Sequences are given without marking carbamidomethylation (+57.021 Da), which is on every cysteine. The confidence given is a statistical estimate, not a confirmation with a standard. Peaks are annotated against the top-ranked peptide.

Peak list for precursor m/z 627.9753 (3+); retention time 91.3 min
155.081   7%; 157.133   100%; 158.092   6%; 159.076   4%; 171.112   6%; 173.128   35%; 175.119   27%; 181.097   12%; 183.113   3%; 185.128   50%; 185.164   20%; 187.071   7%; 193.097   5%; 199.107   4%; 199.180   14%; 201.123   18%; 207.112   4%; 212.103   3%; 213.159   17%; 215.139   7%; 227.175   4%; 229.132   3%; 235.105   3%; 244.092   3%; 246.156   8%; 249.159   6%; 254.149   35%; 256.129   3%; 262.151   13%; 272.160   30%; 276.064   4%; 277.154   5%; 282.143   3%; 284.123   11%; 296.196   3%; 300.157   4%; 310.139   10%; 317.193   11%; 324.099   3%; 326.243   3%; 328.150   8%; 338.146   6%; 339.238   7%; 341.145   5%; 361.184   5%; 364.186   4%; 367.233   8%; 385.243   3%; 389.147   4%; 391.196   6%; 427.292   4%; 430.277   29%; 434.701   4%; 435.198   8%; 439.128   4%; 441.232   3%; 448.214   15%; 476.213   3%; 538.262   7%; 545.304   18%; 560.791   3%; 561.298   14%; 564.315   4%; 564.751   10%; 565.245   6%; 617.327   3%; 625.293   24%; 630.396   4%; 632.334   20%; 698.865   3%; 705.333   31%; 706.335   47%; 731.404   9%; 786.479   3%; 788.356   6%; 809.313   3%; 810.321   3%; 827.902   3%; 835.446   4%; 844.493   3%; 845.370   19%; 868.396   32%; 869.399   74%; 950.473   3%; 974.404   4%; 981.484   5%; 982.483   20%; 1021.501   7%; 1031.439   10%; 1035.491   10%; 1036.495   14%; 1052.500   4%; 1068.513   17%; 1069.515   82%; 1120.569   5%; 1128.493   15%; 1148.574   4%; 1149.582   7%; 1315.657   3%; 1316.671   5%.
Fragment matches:
- 175.119: y(1)
- 262.151: y(2)
- 391.196: y(3)
- 538.262: y(4)
- 625.293: y(5)
- 788.356: y(6)
- 845.370: y(7)
- 1031.439: y(9)
- 1128.493: y(10)
- 564.751: y(10)^2+
- 213.159: b(2)
- 326.243: b(3)
- 427.292: b(4)
- 158.092: y(1)-NH3
- 185.164: a(2)
First choice: LVITPTEPGEGYSFESR (fairly confident, 90%)
Mods: none | Elemental formula: C84H128N20O29 | Calculated monoisotopic mass: 1880.9156 Da | Precursor mass error: -6.1 ppm | Cleavages seen: 12 of 16 | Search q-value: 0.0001 | Protein: Elongation factor G (fusA, Q5LMR4) | Residues: 525-541 | Protein's organism: Ruegeria pomeroyi | Observed mass: 1880.904 Da | Order not shown by the fragments: L1-V2, P5-E7, G9-E10
Probably co-isolated: AISLYCDLAAR/2 at m/z 626.82, with b(2) 185.128, y(2) 246.156, b(3) 272.160, y(3) 317.193, b(4) 385.243, y(4) 430.277, y(5) 545.304, y(6) 705.333, y(7) 868.396, y(8) 981.484, y(9) 1068.513

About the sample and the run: The study's record names Alteromonas macleodii and Ruegeria pomeroyi DSS-3. The sample: strain: DSS-3; material: cells; medium: acetate. Digestion enzyme: trypsin. Run on Orbitrap Fusion.